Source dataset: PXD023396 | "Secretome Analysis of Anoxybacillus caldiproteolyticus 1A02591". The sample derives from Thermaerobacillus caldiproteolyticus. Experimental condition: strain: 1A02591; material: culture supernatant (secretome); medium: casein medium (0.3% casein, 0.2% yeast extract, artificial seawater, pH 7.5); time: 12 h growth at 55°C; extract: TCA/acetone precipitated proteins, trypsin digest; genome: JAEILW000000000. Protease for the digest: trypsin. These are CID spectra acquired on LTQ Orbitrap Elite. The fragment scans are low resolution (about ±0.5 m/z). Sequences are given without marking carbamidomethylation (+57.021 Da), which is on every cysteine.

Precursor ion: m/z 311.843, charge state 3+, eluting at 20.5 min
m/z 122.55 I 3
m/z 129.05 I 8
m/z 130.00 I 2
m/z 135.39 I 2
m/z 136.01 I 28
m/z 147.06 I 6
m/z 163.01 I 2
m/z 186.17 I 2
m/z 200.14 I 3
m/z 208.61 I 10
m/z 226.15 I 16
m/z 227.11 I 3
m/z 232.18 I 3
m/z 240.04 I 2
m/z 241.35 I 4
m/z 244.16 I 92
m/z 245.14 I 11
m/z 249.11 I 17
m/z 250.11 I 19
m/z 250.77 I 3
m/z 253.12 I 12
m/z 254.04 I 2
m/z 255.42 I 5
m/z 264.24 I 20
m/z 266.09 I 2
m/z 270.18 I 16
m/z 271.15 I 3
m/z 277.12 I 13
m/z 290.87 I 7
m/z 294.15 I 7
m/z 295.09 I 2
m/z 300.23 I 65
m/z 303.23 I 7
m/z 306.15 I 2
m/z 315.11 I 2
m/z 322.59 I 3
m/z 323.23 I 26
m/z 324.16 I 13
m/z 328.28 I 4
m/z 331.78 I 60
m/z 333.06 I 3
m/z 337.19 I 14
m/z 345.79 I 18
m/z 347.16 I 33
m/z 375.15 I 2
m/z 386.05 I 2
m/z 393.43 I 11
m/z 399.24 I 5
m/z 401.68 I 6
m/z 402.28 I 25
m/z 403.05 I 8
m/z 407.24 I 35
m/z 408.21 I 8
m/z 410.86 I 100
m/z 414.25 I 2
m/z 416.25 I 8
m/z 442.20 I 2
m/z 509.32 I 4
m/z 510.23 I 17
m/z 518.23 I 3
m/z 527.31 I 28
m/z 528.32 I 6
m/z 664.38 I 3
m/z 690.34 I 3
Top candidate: IREQYPK
Certainty: 99%
Chemical formula: C42H68N12O12
Explained intensity: 46%
Source protein: Inosine-5'-monophosphate dehydrogenase (guaB, A0A7V9ZA86)
Observed mass: 932.507 Da
Order not fixed by the main ion series: none
Peaks accounted for: y1 +K 147.06, y2 +P 244.16, y3 +Y 407.24, y5 +EQ 664.38, y6++ +R 410.86, b2 +IR 270.18, b3 +E 399.24, b4 +Q 527.31, b4++ 264.24, b5 +Y 690.34, b5++ 345.79, y2-H2O 226.15, b2-NH3 253.12, immonium Y 136.01, y3 13C 408.21, b4 13C 528.32